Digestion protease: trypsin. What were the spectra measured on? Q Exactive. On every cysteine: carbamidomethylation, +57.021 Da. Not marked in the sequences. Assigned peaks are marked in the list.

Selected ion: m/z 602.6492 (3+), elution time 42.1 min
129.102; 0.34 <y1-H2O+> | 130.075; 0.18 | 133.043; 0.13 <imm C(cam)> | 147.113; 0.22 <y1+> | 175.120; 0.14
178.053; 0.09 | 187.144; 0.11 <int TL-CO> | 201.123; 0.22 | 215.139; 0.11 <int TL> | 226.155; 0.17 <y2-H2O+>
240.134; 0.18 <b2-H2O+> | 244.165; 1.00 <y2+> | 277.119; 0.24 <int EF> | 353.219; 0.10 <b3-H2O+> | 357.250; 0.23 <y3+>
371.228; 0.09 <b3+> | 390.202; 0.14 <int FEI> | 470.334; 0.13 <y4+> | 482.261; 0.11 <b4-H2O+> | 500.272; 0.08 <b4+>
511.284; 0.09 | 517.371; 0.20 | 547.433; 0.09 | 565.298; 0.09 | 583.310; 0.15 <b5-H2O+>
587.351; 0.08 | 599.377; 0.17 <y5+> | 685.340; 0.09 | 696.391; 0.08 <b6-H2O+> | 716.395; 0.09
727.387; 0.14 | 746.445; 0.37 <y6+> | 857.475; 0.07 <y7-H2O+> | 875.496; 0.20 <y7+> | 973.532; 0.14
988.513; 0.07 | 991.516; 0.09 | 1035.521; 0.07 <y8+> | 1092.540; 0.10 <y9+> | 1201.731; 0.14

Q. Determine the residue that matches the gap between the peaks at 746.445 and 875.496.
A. The residue matching the gap of 129.051 is glutamate (E), residue mass 129.043.

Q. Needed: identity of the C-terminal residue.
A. K = lysine.

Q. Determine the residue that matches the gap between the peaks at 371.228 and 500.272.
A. The two peaks differ by 129.044; this matches glutamate (E), residue mass 129.043.

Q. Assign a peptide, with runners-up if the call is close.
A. EKLETLGCEFEILPK 99%

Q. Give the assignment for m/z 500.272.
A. The m/z 500.272 peak is b4+, meaning the first 4 residues (EKLE), charge 1+.